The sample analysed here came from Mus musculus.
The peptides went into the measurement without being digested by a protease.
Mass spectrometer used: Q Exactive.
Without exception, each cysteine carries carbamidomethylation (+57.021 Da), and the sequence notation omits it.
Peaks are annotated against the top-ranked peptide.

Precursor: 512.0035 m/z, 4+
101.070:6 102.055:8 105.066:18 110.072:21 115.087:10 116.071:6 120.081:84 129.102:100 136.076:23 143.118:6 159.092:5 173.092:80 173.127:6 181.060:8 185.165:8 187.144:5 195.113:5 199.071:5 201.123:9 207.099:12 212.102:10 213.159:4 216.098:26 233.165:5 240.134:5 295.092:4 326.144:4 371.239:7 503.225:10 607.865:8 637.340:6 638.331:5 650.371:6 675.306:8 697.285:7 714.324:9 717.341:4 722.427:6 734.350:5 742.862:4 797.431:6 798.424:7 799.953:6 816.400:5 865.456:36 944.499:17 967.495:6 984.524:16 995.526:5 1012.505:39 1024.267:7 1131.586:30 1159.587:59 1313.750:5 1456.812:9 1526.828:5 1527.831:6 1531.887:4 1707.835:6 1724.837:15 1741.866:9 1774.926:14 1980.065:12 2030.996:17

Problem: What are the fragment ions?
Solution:
m/z 120.08: imm F
m/z 173.09: y2
m/z 1159.59: b10
m/z 865.46: b8
m/z 1131.59: a10
m/z 216.10: b2
m/z 110.07: imm H
m/z 1724.84: b16-NH3
m/z 212.10: internal PN
m/z 1741.87: b16
m/z 102.06: imm E
m/z 675.31: y7
m/z 101.07: imm Q
m/z 637.34: b6
m/z 199.07: b2-NH3
m/z 734.35: b14-NH3^2+
m/z 326.14: internal PNGG
m/z 742.86: b14^2+

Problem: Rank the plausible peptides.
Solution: SQKVGHLDFFPNGGKEMPG
Probability correct: 0.99

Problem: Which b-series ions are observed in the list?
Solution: b2, b6, b8, b10, b14 and b16.